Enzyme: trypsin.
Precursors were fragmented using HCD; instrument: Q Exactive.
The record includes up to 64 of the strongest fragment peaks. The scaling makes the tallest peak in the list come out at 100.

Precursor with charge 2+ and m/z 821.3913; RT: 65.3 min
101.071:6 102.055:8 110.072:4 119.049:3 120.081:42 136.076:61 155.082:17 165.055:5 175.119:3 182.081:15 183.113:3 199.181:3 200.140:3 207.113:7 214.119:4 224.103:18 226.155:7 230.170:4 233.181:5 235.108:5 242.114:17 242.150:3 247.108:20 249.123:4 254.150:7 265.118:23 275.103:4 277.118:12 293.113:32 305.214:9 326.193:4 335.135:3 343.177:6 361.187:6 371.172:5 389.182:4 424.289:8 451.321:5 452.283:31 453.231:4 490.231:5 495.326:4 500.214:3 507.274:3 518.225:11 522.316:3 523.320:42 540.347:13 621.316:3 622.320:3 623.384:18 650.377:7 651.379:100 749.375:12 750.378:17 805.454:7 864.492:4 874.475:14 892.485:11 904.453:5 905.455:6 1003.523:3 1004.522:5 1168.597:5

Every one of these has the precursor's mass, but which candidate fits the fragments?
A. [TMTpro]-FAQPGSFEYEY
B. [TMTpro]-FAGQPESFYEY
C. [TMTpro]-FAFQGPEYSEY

Best fit: A
A count of matched b and y ions gives 7 for A, 5 for B and 3 for C.

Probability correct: 99%
Interpreted peaks: {"101.071": "imm. Q", "102.055": "imm. E", "120.081": "imm. F", "136.076": "imm. Y", "155.082": "int(PG)", "182.081": "y1", "207.113": "int(SF-CO)", "224.103": "int(PGS-H2O)", "235.108": "int(SF)", "242.114": "int(PGS)", "249.123": "int(FE-CO)", "277.118": "int(FE)", "293.113": "y2-H2O", "305.214": "whole tag", "389.182": "int(PGSF)", "424.289": "a1", "452.283": "b1", "495.326": "a2", "518.225": "int(PGSFE)", "523.320": "b2", "623.384": "a3", "651.379": "b3", "805.454": "b5", "864.492": "a6", "874.475": "b6-H2O", "892.485": "b6", "1168.597": "b8"}